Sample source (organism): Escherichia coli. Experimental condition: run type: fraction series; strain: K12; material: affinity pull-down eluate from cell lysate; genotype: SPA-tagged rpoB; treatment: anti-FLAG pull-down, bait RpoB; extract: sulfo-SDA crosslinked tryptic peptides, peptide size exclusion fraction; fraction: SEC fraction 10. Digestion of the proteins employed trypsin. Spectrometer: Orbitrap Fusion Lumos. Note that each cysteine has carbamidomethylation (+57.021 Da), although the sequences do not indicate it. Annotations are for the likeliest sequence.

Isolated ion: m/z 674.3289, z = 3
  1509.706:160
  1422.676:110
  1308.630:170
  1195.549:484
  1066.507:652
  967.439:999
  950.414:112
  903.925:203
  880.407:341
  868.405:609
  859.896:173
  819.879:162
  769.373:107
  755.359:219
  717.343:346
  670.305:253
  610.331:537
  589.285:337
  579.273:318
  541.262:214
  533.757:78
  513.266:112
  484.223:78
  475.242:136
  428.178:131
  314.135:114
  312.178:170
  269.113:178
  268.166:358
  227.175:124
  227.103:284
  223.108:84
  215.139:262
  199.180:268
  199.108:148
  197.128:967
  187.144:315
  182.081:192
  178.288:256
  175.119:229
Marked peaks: y(1) +R 175.119, y(2) +H 312.178, y(3) +Y 475.242, y(4) +N 589.285, y(5) +Q 717.343, y(6) +Y 880.407, y(7) +S 967.439, y(7)(2+) 484.223, y(8) +V 1066.507, y(8)(2+) 533.757, y(9) +E 1195.549, y(10) +L 1308.630, y(11) +N 1422.676, y(12) +S 1509.706, y(12)(2+) 755.359, y(13)(2+) +E 819.879, y(14)(2+) +P 868.405, y(14)(3+) 579.273, y(15)(2+) +A 903.925, b(2) +LT 215.139, y(7)-17 950.414, y(14)-17(2+) 859.896, b(2)-18 197.128, b(3)-18 268.166, a(2) 187.144, int PE-28 199.108, int PE 227.103, int PES 314.135, int PESN 428.178, int PESNL 541.262, int PESNLE 670.305
Proposed peptide: LTAPESNLEVSYQNYHR
Match confidence: very strong, 99%
Modified residues: none
Molecular formula: C88H133N25O30
Calculated mass: 2019.9650 Da
Error: -0.1 ppm
Share of listed intensity explained: 83%
Backbone bonds with an ion: 15 of 16
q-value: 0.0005
Taxon: Escherichia coli
Neutral mass: 2019.965 Da
Order taken from the database: L1-T2